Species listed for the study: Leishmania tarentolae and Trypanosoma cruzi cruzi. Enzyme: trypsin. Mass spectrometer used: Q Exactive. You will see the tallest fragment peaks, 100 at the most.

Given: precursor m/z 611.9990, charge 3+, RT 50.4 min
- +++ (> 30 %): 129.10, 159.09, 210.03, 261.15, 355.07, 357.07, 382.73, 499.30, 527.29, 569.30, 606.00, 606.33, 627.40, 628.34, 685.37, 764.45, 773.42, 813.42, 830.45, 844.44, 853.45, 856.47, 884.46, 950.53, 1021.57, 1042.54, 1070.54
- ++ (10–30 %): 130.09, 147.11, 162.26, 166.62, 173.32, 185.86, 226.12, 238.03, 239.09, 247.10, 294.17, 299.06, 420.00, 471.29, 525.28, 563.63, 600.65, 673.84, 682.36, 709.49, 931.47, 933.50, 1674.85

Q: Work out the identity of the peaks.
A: 147.11 -> y1 | 261.15 -> y2 | 471.29 -> y4 | 627.40 -> y5 | 764.45 -> y6 | 382.73 -> y6²⁺ | 950.53 -> y7 | 1021.57 -> y8 | 527.29 -> b4 | 628.34 -> b5 | 685.37 -> b6 | 813.42 -> b7 | 884.46 -> b8 | 1070.54 -> b9 | 682.36 -> b11²⁺ | 844.44 -> b14²⁺ | 129.10 -> y1-H2O | 130.09 -> y1-NH3 | 933.50 -> y7-NH3 | 830.45 -> y14-H2O²⁺ | 673.84 -> b11-NH3²⁺ | 499.30 -> a4 | 856.47 -> a8 | 1042.54 -> a9 | 606.00 -> precursor-H2O³⁺ | 606.33 -> precursor-NH3³⁺ | 294.17 -> int HR | 159.09 -> immonium W

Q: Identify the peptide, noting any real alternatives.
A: RLQETGQAWHRPINK [0.99]

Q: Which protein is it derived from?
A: Uncharacterized protein (C3747_22g313, A0A2V2X822, Trypanosoma cruzi), residues 273 to 287 (other genes whose proteins hold it: 2).